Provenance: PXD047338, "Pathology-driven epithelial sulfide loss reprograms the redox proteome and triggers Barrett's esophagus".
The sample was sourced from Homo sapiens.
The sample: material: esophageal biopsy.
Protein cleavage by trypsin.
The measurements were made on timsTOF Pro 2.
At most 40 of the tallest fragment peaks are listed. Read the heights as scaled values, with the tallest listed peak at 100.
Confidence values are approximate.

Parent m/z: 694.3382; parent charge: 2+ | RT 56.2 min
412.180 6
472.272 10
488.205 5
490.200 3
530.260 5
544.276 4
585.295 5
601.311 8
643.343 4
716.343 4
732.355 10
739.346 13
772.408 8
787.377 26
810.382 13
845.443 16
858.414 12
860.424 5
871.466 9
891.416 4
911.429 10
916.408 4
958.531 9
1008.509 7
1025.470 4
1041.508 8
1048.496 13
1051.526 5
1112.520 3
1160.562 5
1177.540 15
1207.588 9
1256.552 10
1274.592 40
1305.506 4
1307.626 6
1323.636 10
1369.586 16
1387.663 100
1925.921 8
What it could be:
#1 LPEW[Trp->Kynurenin]AADEPVEK	probable, 90%
PTMs: oxidation to kynurenine on W4 | Elemental formula: C62H94N14O22 | Error: -3.5 ppm | Share of listed intensity explained: 53% | Backbone bonds with an ion: 8 of 11 | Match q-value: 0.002 | Taxon: Homo sapiens | Precursor neutral mass: 1386.662 Da | Stretches of unproven order: P9-V10, E11-K12
Ions assigned: {"472.27": "y4", "601.31": "y5", "716.34": "y6", "858.41": "y8", "1048.50": "y9", "1177.54": "y10", "1274.59": "y11", "530.26": "b4", "787.38": "b7", "916.41": "b8", "1112.52": "b10", "1387.66": "prec"}